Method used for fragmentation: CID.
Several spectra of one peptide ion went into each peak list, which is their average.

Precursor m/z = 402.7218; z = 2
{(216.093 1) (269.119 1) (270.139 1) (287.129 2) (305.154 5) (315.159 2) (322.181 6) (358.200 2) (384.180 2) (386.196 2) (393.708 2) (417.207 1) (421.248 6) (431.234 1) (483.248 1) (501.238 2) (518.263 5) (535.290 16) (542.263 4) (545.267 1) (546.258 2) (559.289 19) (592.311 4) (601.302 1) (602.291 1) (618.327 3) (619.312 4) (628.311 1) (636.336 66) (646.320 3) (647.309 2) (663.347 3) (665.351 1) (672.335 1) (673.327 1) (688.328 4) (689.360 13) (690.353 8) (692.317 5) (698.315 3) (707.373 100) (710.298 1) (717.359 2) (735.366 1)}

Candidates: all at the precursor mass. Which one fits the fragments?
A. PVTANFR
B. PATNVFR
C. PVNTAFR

Selected: B, PATNVFR.

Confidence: very strong
Identified fragments: 216.093 is TN internal | 269.119 is ATN-H2O internal | 270.139 is b3 | 287.129 is ATN internal | 305.154 is y2-NH3 | 315.159 is TNV internal | 322.181 is y2 | 384.180 is b4 | 386.196 is ATNV internal | 393.708 is precursor-H2O++ | 421.248 is y3 | 483.248 is b5 | 518.263 is y4-NH3 | 535.290 is y4 | 618.327 is y5-H2O | 619.312 is y5-NH3 | 636.336 is y5 | 689.360 is y6-H2O | 690.353 is y6-NH3 | 707.373 is y6